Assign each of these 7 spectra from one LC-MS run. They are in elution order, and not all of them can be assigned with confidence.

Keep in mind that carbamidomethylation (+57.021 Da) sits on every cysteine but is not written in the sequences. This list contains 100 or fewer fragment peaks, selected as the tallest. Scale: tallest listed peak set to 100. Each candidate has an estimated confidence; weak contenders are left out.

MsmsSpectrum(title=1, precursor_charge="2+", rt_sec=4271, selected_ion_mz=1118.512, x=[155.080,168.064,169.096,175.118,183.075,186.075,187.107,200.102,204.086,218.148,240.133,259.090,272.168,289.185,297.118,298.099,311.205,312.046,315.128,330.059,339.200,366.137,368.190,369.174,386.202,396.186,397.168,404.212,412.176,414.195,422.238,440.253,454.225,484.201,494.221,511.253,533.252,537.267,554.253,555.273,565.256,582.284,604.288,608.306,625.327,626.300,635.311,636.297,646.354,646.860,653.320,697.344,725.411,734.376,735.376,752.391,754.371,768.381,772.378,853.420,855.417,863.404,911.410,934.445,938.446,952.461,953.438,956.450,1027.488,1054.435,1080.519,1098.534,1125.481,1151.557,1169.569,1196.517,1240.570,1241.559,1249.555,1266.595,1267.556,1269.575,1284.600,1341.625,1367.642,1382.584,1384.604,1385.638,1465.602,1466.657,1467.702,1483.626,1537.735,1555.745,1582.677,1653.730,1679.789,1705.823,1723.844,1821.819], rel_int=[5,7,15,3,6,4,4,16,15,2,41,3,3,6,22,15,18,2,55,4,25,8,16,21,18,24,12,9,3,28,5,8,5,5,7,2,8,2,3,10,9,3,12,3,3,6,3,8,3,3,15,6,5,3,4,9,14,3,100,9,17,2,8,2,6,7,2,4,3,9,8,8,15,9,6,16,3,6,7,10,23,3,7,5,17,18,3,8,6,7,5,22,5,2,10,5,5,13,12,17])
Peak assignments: {"int(PA)": 169.10, "b2-17": 183.08, "b2": 200.10, "y2": 218.15, "int(PAA)": 240.13, "y3": 289.19, "b3-18": 297.12, "b3-17": 298.10, "b3": 315.13, "int(VPAA)": 339.20, "int(PAAE)": 369.17, "y4-18": 386.20, "b4-18": 396.19, "b4-17": 397.17, "y4": 404.21, "b4": 414.20, "int(PAAED)": 484.20, "b5-17": 494.22, "b5": 511.25, "y5": 533.25, "int(PAAVTD)": 555.27, "b6-17": 565.26, "b6": 582.28, "y6": 604.29, "a7": 625.33, "b7-18": 635.31, "b7-17": 636.30, "b7": 653.32, "b8-18": 734.38, "b8-18 M+1": 735.38, "b8": 752.39, "y8-18": 754.37, "y8": 772.38, "y9-98": 855.42, "y19^2+": 911.41, "y10-98": 956.45, "y11-98": 1027.49, "y10": 1054.44, "y12-98": 1098.53, "y11": 1125.48, "y13-98": 1169.57, "y12": 1196.52, "y13-18": 1249.56, "y13": 1267.56, "y14-98": 1284.60, "y14": 1382.58, "y15-98": 1385.64, "y15-18": 1465.60, "y15": 1483.63, "y17-98": 1555.75, "y16": 1582.68, "y17": 1653.73, "y19-98": 1723.84, "y19": 1821.82}
Peptide: QADVPAAVTDAAATT[Phospho]PAAEDAAK as its M+1 isotope
How sure: probable
Other contenders: none in contention
Share of listed intensity explained: 73%

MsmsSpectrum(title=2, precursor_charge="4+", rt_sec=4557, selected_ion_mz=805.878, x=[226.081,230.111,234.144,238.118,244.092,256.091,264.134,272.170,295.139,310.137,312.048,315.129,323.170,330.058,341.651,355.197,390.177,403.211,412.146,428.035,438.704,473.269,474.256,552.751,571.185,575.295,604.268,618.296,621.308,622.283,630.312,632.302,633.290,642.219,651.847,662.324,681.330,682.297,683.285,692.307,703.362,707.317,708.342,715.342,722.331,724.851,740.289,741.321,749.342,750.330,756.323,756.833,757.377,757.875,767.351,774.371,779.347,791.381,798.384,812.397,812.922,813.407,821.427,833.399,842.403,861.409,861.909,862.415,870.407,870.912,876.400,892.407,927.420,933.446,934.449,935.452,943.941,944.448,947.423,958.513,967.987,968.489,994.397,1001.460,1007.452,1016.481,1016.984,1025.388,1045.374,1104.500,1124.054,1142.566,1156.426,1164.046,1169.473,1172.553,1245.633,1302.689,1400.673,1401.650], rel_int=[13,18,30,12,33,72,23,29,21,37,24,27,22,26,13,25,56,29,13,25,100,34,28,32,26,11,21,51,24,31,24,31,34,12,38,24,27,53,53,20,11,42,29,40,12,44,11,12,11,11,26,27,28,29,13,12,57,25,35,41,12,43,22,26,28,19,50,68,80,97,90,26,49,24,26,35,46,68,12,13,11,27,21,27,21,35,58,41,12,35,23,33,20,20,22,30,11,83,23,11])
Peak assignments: {"b4^2+": 234.14, "int(PPD)": 310.14, "int(PPQ)": 323.17, "y6^2+": 341.65, "y7^2+": 390.18, "y8^2+": 438.70, "y6-64": 618.30, "int(PPDPSQ)": 622.28, "int(PPQPPD)": 632.30, "b13-98^2+": 651.85, "y6": 682.30, "y13-17^2+": 692.31, "y14^2+": 749.34, "y7": 779.35, "y8-64": 812.40, "b16-98^2+": 812.92, "y8-64 M+1": 813.41, "b16^2+": 861.91, "b16^2+ M+1": 862.42, "y8": 876.40, "b19^2+": 1016.48, "b19^2+ M+1": 1016.98, "b22-17^2+": 1164.05, "b22^2+": 1172.55, "b13-98": 1302.69, "b13": 1400.67}
Peptide: GRRPTTPGPT[Phospho]PTTPPQPPDPSQPPPGPM[Oxidation]QH as its M+1 isotope
How sure: unlikely
Other contenders: GRRPTT[Phospho]PGPTPTTPPQPPDPSQPPPGPM[Oxidation]QH as its M+1 isotope (unlikely); GRRPTTPGPTPTT[Phospho]PPQPPDPSQPPPGPM[Oxidation]QH as its M+1 isotope (unlikely); GRRPT[Phospho]TPGPTPTTPPQ[Deamidated]PPDPSQPPPGPM[Oxidation]QH (unlikely)

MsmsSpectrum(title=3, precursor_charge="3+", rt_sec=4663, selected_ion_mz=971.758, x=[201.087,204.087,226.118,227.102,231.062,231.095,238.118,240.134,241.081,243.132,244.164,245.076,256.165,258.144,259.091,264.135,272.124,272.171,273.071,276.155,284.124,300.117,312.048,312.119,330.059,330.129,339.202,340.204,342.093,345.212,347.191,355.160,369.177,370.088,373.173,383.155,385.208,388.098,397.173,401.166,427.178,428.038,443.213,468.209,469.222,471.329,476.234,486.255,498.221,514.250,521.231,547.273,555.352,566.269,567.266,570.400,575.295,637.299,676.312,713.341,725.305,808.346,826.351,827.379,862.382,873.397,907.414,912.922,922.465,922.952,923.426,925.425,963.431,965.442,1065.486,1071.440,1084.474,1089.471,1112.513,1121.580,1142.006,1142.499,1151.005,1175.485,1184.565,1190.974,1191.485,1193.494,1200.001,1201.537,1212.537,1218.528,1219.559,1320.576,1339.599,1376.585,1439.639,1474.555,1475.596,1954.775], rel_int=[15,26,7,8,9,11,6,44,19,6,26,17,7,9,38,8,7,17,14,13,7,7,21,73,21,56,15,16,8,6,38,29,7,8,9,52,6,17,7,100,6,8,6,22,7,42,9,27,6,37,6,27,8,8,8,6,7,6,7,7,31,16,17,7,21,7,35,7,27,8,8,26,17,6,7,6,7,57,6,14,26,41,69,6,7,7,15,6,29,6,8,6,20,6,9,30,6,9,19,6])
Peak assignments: {"int(EA)": 201.09, "a2": 231.10, "b2-18": 241.08, "int(AAI)": 256.17, "y2-18": 258.14, "b2": 259.09, "int(EAA)": 272.12, "y2": 276.16, "b3-18": 312.12, "b3": 330.13, "y3": 347.19, "a4": 373.17, "b4-18": 383.16, "int(EAAI)": 385.21, "b4": 401.17, "int(PPGTD)": 468.21, "y4": 476.23, "a5": 486.26, "b5": 514.25, "y5": 547.27, "y6": 676.31, "y8": 862.38, "y9": 963.43, "y11-98": 1089.47, "y24-98^2+": 1151.01, "y24-18^2+": 1190.97, "y24-17^2+": 1191.49, "y24^2+": 1200.00, "b14": 1339.60, "y14-98": 1376.59, "y14": 1474.56}
Peptide: EEAAIPPGTDAGETVGTEGS[Phospho]TGEEAEAEK as its M+1 isotope
How sure: likely
Other contenders: EEAAIPPGTDAGETVGTEGST[Phospho]GEEAEAEK as its M+1 isotope (unlikely)
The doubt is over which residue is modified.

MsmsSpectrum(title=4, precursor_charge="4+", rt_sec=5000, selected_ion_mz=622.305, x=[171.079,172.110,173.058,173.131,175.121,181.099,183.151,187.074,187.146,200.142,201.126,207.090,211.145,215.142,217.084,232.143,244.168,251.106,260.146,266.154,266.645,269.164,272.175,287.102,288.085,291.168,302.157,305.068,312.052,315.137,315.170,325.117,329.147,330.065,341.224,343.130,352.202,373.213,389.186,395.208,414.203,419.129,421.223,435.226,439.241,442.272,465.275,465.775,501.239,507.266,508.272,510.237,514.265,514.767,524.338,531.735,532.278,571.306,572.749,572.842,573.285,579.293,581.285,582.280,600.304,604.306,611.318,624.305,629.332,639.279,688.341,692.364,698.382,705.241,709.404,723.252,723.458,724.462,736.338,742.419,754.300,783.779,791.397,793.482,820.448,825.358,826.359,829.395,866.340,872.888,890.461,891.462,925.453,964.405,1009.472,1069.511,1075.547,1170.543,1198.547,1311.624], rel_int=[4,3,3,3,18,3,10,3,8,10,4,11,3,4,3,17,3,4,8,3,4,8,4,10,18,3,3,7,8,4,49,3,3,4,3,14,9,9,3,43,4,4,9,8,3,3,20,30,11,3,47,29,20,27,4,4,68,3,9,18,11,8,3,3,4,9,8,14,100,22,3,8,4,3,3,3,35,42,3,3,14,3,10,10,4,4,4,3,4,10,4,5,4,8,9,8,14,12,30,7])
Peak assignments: {"b2": 173.06, "y6^2+": 266.65, "b3": 288.09, "y3": 291.17, "y7^2+": 315.17, "int(PGSS)": 329.15, "int(PGFS)": 389.19, "b4": 419.13, "y5": 435.23, "y6-18": 514.27, "y6": 532.28, "y12-17^2+": 573.29, "y7-18": 611.32, "int(PPDKAD)": 624.31, "y7": 629.33, "b14^2+": 736.34, "y8": 742.42, "precursor^3+": 829.40, "b17^2+": 872.89, "b24^2+": 1170.54}
Peptide: GN[Deamidated]DMKPPDKADPGFSGELPPGSSGK
How sure: probable
Other contenders: none in contention
Share of listed intensity explained: 31%

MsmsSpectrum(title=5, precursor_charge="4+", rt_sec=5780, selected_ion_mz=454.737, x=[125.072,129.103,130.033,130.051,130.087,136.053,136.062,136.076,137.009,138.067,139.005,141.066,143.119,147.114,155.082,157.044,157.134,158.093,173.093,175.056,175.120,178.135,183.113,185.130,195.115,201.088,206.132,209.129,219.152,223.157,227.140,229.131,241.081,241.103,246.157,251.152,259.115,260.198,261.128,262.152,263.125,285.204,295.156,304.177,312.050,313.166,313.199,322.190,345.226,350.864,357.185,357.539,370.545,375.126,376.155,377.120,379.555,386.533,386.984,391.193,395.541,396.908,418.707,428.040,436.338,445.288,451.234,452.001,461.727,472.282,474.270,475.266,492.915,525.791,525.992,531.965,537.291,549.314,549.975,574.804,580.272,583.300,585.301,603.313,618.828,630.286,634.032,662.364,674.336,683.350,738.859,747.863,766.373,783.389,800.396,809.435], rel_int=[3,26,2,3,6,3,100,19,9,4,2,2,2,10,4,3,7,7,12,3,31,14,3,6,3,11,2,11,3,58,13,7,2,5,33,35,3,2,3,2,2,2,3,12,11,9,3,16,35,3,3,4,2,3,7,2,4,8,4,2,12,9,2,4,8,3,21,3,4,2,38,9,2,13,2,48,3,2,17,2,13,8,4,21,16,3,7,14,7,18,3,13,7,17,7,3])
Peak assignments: {"Imm-Y": 136.08, "int(IA-28)": 157.13, "y1-17": 158.09, "int(AE-28)": 173.09, "y1": 175.12, "int(IA)": 185.13, "int(AE)": 201.09, "a2": 223.16, "y2-17": 229.13, "y2": 246.16, "b2": 251.15, "int(RK)": 285.20, "b3-18": 304.18, "b3": 322.19, "y3": 345.23, "y8^3+": 350.86, "b4": 451.23, "b8^2+": 461.73, "y4": 474.27, "y8^2+": 525.79, "b5": 580.27, "y9^2+": 583.30, "y5-18": 585.30, "y5": 603.31, "y10^2+": 618.83, "y11-18^2+": 674.34, "y11^2+": 683.35, "y12-18^2+": 738.86, "y12^2+": 747.86, "y6": 766.37, "y13^2+": 783.39}
Peptide: HIAEEADRKYQ[Deamidated]EVAR
How sure: probable
Other contenders: none in contention
Share of listed intensity explained: 51%

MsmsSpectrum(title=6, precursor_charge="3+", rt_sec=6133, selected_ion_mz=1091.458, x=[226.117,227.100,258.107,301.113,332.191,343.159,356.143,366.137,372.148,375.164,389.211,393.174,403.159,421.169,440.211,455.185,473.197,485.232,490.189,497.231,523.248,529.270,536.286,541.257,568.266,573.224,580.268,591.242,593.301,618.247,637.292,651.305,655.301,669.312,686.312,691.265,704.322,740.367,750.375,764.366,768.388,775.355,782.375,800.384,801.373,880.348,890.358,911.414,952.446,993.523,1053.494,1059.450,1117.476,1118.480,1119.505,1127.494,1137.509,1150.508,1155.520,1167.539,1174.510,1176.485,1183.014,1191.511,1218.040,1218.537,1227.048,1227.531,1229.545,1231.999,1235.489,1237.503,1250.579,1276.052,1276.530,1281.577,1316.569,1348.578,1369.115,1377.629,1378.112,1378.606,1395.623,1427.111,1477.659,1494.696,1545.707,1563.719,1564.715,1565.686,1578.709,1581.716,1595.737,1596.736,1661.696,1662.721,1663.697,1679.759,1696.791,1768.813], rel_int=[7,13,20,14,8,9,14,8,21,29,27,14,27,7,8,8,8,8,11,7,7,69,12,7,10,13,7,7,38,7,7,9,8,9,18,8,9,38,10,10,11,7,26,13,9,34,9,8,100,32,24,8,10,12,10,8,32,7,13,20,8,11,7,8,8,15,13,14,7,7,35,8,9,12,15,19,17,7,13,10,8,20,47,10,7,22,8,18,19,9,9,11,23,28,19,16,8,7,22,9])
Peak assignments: {"b3": 258.11, "int(PEE)": 356.14, "a4": 393.17, "b4-18": 403.16, "b4": 421.17, "b5-18": 490.19, "y4": 529.27, "b6-18": 591.24, "y10^2+": 618.25, "b7-18": 704.32, "b8-18": 775.36, "y7-98": 782.38, "y7": 880.35, "y8-98": 911.41, "y20-98^2+": 1127.49, "y10-98": 1137.51, "y20^2+": 1176.49, "y21-98^2+": 1191.51, "y22-98^2+": 1227.05, "y21-17^2+": 1232.00, "y10": 1235.49, "y11": 1348.58, "y25-98^2+": 1377.63, "y14-98": 1563.72, "y14-98 M+1": 1564.72, "y14": 1661.70}
Peptide: EAGYSTLAQSYTSDHPSELPEEPSS[Phospho]PQER
How sure: likely
Other contenders: EAGYSTLAQSYTSDHPSELPEEPS[Phospho]SPQER (unlikely)
The doubt is over which residue is modified.

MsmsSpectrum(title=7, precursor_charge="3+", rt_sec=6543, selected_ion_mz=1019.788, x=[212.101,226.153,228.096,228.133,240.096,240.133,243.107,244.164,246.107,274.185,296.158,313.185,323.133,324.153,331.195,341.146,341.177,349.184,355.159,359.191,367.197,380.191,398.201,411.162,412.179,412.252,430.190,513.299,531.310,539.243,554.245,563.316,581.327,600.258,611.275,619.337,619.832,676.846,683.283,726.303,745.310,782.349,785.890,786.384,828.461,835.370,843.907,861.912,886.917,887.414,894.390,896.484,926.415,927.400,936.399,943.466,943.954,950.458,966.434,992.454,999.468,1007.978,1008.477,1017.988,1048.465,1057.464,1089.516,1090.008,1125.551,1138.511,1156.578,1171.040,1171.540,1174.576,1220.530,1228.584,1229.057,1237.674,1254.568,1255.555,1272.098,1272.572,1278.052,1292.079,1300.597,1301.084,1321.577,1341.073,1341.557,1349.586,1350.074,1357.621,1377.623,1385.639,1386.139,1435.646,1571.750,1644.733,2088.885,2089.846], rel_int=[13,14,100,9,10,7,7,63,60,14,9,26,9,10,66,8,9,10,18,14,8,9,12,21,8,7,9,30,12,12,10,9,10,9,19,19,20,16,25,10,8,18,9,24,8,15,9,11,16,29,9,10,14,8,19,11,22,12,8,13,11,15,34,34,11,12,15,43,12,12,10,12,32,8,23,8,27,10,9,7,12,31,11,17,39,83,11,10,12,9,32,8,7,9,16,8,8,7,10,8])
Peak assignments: {"y2-18": 226.15, "b3-18": 228.10, "int(GLG)": 228.13, "y2": 244.16, "b3": 246.11, "y3-18": 313.19, "y3": 331.20, "b4-18": 341.18, "b4": 359.19, "b5-18": 398.20, "y4-18": 412.25, "y5-98": 513.30, "b7-18": 600.26, "y5": 611.28, "y6": 726.30, "y15-98^2+": 786.38, "y15^2+": 835.37, "y16-98^2+": 843.91, "y17-98^2+": 887.41, "y8": 926.42, "y17-18^2+": 927.40, "y17^2+": 936.40, "y18-98^2+": 943.95, "y19-98^2+": 1008.48, "y19-18^2+": 1048.47, "y19^2+": 1057.46, "y20-98^2+": 1090.01, "y11-98": 1156.58, "y21-98^2+": 1171.54, "y21^2+": 1220.53, "y22-98^2+": 1229.06, "y11": 1254.57, "b12-18": 1255.56, "y23-98^2+": 1272.57, "y22^2+": 1278.05, "y24-98^2+": 1301.08, "y24-18^2+": 1341.07, "y24-17^2+": 1341.56, "y24^2+": 1350.07, "y25-98^2+": 1357.62, "y26-98^2+": 1386.14, "y15-98": 1571.75}
Peptide: STGLGSDYYELSDSRGN[Deamidated]AQESLDT[Phospho]VSPK
How sure: probable
Other contenders: none in contention
Share of listed intensity explained: 59%

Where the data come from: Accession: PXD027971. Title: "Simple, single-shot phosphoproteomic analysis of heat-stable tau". Organisms in this study: Macaca mulatta and Rattus norvegicus. Heat-stable (boiled, high salt, beta-mercaptoethanol) brain lysate; DTT or TCEP reduction, iodoacetamide alkylation, trypsin digestion, C18 desalting; total or TiO2-enriched phosphopeptides; nanoAcquity C18 140 min gradient, Q Exactive Plus, top-20 DDA HCD. Cleaved with trypsin.